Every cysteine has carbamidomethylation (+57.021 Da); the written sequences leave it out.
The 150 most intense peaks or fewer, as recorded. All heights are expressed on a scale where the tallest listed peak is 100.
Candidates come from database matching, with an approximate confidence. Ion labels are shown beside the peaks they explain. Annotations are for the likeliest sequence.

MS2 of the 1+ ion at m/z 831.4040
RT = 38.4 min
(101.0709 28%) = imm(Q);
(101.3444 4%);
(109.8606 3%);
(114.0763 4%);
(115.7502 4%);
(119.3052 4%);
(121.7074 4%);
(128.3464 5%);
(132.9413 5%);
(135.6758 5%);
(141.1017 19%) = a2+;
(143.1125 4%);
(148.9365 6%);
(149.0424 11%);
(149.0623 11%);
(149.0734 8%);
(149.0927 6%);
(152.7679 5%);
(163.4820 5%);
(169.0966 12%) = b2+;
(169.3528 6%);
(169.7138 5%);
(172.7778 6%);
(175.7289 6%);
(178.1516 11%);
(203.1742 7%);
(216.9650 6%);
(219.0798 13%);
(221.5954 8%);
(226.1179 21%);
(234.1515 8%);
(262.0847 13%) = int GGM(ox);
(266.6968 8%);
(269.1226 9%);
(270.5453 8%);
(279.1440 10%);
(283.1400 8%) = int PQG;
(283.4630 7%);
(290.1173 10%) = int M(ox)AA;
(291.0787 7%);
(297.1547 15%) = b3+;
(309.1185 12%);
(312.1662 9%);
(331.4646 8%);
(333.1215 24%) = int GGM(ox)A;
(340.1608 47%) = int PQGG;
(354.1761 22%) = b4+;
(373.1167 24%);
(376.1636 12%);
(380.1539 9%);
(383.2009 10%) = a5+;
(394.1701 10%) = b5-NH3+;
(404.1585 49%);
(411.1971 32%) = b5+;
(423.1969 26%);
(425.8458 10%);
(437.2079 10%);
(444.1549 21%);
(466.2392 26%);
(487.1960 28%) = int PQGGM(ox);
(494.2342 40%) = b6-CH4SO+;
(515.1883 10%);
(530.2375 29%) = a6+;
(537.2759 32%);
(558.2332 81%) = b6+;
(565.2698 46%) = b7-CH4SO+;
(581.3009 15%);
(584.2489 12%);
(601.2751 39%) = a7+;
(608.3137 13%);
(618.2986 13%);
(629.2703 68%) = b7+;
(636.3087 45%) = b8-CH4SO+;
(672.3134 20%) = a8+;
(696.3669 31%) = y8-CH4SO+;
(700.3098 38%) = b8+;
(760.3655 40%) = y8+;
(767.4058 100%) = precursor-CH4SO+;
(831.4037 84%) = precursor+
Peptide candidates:
1) APQGGM(ox)AAL (prob. 0.99)
Calculated monoisotopic mass: 830.3956 Da; Precursor mass error: +1.3 ppm; Matched intensity: 63%; Bonds covered: 8 of 8; Protein: Alpha-adducin (ADD1, P35611); Protein positions: 109-117; Taxon: Homo sapiens; Precursor neutral mass: 830.397 Da

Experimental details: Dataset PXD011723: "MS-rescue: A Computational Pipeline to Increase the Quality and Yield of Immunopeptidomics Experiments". The sample originates from Homo sapiens. Sample conditions: strain: Jurkat; material: cells; health: T-cell acute lymphoblastic leukemia; treatment: lysis with sodium deoxycholate; dose: 0.25% (w/v); extract: HLA class I immunoprecipitation (W6/32); fraction: pooled even fractions. The peptides went into the measurement without being digested by a protease. The mass spectrometer used for acquisition was Orbitrap Fusion Lumos.